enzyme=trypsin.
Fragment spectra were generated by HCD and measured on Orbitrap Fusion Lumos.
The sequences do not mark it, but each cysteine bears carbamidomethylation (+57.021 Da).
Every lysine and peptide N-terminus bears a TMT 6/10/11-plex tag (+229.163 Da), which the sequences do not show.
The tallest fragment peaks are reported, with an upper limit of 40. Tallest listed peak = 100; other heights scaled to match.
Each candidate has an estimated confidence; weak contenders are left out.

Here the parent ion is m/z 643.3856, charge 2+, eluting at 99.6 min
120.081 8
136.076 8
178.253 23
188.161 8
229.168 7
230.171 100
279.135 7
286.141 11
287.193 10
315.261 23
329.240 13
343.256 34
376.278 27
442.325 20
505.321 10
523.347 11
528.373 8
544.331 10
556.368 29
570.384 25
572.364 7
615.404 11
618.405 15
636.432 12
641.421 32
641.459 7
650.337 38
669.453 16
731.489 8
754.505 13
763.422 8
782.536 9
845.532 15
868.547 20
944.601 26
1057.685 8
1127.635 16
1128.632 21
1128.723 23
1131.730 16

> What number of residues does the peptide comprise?
7 residues long.

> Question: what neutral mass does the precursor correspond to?
Multiplying (m/z − 1.00728) by 2 gives a neutral mass of 1284.757 Da.

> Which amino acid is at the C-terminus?
Lysine, written K.

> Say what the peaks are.
376.278 y1; 523.347 y2; 636.432 y3; 287.193 b1; 650.337 b4; 763.422 b5; 120.081 imm F; 230.171 cleaved tag

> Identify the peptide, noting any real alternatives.
GFTN[+0.9840]IFK
P(correct): 0.95

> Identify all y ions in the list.
y1, y2 and y3.